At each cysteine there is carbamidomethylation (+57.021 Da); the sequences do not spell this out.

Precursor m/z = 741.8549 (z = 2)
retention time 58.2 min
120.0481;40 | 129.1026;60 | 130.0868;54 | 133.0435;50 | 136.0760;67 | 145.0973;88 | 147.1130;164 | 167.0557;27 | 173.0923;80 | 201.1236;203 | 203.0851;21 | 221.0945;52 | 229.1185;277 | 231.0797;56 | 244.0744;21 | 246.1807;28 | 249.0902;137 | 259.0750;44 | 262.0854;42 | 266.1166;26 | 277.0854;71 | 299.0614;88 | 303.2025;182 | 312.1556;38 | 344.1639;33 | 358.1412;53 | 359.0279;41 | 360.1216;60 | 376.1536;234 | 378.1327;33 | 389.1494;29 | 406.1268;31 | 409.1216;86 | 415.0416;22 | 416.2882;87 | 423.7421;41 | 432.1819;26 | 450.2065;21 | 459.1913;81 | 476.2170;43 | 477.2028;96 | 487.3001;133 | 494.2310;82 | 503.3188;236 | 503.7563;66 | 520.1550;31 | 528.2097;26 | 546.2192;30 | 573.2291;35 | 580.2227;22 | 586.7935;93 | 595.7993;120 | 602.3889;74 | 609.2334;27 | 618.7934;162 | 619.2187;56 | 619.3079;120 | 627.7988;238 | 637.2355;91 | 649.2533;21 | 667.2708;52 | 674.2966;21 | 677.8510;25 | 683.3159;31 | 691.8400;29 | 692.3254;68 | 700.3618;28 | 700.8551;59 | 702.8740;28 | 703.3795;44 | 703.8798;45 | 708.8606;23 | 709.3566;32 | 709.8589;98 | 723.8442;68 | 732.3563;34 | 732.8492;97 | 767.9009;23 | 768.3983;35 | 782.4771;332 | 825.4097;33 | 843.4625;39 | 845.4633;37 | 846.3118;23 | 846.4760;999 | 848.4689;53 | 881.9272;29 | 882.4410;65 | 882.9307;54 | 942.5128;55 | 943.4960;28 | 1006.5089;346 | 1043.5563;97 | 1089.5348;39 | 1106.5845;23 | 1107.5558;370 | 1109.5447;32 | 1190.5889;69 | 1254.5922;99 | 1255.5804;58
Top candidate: VEM(ox)TCPM(ox)VSLGVK
P(correct): 99%
Modified residues: oxidation on M3 and oxidation on M7
Chemical formula: C61H107N15O21S3
Theoretical neutral mass: 1481.6928 Da
Precursor mass error: +1.6 ppm
Explained intensity: 73%
Bond coverage: 11 of 12
Order taken from the database: P6-M7
Annotation: 129.1026 (y1-H2O), 130.0868 (y1-NH3), 133.0435 (imm(C(cam))), 147.1130 (y1), 201.1236 (a2), 221.0945 (int. M(ox)T-CO), 229.1185 (b2), 231.0797 (int. M(ox)T-H2O), 244.0744 (int. TC-H2O), 246.1807 (y2), 249.0902 (int. M(ox)T), 259.0750 (int. EM(ox)-H2O), 262.0854 (int. TC), 277.0854 (int. EM(ox)), 303.2025 (y3), 312.1556 (b3-CH4SO), 344.1639 (int. PM(ox)V), 358.1412 (b3-H2O), 360.1216 (int. EM(ox)T-H2O), 376.1536 (b3), 378.1327 (int. EM(ox)T), 409.1216 (int. M(ox)TC), 416.2882 (y4), 423.7421 (y8²⁺), 459.1913 (b4-H2O), 477.2028 (b4), 503.3188 (y5), 503.7563 (y9²⁺), 595.7993 (y11-CH4SO²⁺), 602.3889 (y6), 609.2334 (a5), 618.7934 (y11-H2O²⁺), 619.2187 (b5-H2O), 627.7988 (y11²⁺), 637.2355 (b5), 683.3159 (y12-H2O²⁺), 692.3254 (y12²⁺), 709.8589 (parent-CH4SO²⁺), 732.8492 (parent-H2O²⁺), 782.4771 (y8-CH4SO), 846.4760 (y8), 942.5128 (y9-CH4SO), 1006.5089 (y9), 1043.5563 (y10-CH4SO), 1089.5348 (y10-H2O), 1107.5558 (y10), 1190.5889 (y11-CH4SO), 1254.5922 (y11)

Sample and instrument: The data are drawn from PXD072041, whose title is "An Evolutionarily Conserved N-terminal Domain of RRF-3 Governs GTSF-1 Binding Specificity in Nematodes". Species in the dataset: Caenorhabditis briggsae and Pristionchus pacificus. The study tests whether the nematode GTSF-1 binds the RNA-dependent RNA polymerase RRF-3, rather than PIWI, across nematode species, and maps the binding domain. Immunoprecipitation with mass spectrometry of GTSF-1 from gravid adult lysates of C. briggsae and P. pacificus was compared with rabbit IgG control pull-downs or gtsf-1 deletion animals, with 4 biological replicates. Recorded for this sample: material: whole animals (gravid adults); genotype: wild type; treatment: IgG control (rabbit IgG); time: adult; extract: immunoprecipitation. The protein sample was treated with trypsin for digestion. The fragmentation method was HCD, and the measurements were made on Q Exactive Plus.